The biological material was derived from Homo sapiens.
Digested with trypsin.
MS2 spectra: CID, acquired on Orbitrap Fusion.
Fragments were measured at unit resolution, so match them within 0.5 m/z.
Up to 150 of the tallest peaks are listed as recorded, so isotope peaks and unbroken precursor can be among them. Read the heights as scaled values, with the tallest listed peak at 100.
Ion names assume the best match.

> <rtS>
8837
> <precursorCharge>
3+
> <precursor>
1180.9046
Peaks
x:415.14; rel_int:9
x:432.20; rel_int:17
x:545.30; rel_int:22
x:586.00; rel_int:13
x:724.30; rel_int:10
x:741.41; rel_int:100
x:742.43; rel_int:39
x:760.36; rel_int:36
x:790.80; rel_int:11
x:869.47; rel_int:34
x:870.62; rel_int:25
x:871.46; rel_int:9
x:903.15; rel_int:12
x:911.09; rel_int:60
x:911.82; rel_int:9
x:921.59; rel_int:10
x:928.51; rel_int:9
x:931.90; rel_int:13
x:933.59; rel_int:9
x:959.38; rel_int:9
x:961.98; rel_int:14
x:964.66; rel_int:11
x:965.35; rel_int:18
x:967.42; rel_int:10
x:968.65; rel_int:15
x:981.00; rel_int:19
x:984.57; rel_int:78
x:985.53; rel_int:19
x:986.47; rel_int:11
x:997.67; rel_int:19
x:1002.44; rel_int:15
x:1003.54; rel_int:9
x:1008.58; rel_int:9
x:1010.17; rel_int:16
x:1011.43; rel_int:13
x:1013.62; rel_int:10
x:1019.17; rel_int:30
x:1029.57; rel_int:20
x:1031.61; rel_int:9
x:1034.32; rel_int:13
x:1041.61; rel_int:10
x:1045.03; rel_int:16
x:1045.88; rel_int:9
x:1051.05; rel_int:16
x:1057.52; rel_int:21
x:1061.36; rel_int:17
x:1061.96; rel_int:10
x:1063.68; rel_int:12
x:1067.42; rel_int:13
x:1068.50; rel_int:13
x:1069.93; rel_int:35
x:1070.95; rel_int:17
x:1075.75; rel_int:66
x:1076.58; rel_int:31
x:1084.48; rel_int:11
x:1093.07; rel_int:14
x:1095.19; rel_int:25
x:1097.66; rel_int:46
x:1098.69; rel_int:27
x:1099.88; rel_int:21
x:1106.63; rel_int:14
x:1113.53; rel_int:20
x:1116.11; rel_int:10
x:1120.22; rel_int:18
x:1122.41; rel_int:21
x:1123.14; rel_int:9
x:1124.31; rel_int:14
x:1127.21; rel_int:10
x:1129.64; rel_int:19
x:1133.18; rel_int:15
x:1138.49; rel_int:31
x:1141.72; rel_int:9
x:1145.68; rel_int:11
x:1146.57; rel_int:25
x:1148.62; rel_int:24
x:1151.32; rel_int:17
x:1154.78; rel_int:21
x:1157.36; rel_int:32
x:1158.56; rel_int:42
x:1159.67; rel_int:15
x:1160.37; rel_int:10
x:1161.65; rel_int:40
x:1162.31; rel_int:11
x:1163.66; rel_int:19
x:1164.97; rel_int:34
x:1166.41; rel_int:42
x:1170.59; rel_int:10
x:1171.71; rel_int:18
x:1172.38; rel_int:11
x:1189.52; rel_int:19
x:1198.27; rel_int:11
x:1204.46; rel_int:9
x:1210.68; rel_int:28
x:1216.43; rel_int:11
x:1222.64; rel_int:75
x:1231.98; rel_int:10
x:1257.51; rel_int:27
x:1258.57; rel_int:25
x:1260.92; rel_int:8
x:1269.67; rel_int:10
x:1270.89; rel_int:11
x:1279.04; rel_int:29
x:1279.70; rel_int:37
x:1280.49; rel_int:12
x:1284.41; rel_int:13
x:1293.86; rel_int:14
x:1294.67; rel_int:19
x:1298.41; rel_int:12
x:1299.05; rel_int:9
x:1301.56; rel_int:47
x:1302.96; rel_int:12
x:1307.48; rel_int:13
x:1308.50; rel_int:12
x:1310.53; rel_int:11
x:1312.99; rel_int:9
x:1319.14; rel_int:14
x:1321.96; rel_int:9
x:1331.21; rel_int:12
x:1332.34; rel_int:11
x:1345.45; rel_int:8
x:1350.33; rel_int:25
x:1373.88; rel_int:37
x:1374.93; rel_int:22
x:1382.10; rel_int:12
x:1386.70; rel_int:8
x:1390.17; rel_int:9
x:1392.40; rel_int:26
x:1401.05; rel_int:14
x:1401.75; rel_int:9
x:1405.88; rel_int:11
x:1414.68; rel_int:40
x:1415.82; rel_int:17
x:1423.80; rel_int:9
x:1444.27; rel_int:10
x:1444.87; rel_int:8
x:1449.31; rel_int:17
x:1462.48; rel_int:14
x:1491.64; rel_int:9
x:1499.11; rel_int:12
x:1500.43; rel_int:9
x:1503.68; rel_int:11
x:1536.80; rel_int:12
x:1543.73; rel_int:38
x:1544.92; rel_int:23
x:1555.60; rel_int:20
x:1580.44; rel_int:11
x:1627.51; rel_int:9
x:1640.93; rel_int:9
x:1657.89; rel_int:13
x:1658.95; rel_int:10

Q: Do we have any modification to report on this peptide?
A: Yes, the peptide has a TMT 6/10/11-plex tag on the N-terminus.

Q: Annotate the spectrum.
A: {"432.20": "y3+ +EQR", "545.30": "y4+ +L", "741.41": "y6+ +PV", "869.47": "y7+ +Q", "984.57": "y8+ +D", "1097.66": "y9+ +L", "1210.68": "y10+ +L", "1373.88": "y11+ +Y", "760.36": "b5+", "928.51": "b7+ +PA", "1057.52": "b8+ +E", "1170.59": "b9+ +L", "1301.56": "b10+ +M", "1414.68": "b11+ +L", "1543.73": "b12+ +E", "1657.89": "b13+ +N", "911.09": "b14++ +Y", "968.65": "b15++ +D", "1019.17": "b16++ +T", "1084.48": "b17++ +M", "1166.41": "b18++ +Y", "1222.64": "b19++ +L", "1075.75": "b17-H2O++", "415.14": "b2+ or y3-NH3+", "742.43": "y6+ iso1", "870.62": "y7+ iso1", "985.53": "y8+ iso1", "1098.69": "y9+ iso1", "1374.93": "y11+ iso1", "1415.82": "b11+ iso1", "1544.92": "b12+ iso1", "1658.95": "b13+ iso1"}

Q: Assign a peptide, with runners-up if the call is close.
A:
#1 (+229.16)-GQTEDPAELMLENYDTMYLLDQPVLEQR [confident]

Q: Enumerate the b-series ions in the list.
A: b5, b7, b8, b9, b10, b11, b12, b13, b14, b15, b16, b17, b18 and b19.